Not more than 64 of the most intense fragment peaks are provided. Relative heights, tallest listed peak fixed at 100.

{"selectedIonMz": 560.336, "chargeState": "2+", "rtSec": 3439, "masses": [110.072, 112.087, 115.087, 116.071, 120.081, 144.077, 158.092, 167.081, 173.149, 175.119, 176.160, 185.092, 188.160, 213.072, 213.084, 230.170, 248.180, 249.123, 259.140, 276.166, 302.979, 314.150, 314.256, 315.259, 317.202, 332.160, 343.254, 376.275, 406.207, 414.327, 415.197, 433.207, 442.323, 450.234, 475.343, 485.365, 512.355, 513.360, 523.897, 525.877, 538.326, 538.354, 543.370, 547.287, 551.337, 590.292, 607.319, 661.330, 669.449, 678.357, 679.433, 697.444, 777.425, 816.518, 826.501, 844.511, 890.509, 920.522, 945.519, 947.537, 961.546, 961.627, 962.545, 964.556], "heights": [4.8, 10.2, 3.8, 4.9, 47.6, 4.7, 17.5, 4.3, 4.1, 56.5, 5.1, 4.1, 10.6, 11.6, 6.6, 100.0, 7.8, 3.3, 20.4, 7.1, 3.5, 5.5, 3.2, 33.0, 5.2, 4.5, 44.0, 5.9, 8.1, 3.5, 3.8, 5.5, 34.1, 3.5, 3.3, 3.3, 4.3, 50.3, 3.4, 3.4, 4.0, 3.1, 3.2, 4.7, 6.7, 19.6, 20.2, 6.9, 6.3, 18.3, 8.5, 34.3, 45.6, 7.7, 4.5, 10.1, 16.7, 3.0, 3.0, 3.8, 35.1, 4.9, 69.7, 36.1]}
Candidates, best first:
  [TMT6plex]-IVAPSFTR (confidence 99%)
Modifications: a TMT 6/10/11-plex tag on the N-terminus | Chemical formula: C49[13C]4H87N12[15N]O13 | Calculated monoisotopic mass: 1118.6651 Da | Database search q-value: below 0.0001 | From protein: Titin (TTN, A0A5F5PKC5) | Position in protein: 7538-7545 | Species: Equus caballus | Precursor neutral mass: 1118.657 Da | Order taken from the database: P4-S5
Explained peaks: 230.170 is tag ion, 175.119 is y1, 513.360 is b3, 120.081 is imm(F), 777.425 is y7, 343.254 is b1, 697.444 is b5, 442.323 is b2, 315.259 is a1, 259.140 is y2-NH3, 607.319 is y5, 590.292 is y5-NH3, 678.357 is y6, 158.092 is y1-NH3, 112.087 is imm(R-NH3), 844.511 is b6, 679.433 is b5-H2O, 406.207 is y3-NH3, 816.518 is a6, 276.166 is y2, 661.330 is y6-NH3, 551.337 is precursor-H2O^2, 669.449 is a5, 433.207 is internal-PSFT, 314.150 is internal-PSF-H2O, 332.160 is internal-PSF, 826.501 is b6-H2O, 167.081 is internal-PS-H2O, 185.092 is internal-PS, 414.327 is a2, 249.123 is internal-FT, 485.365 is a3

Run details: organism=Equus caballus. Recorded for this sample: strain: Warmblood; material: gluteus medius muscle; mixed groups: myofibrillar myopathy and control horses in one TMT10 set; extract: RIPA buffer protein extract, tryptic peptides. Peptides were generated by digestion with trypsin. The peptides were measured on Q Exactive HF.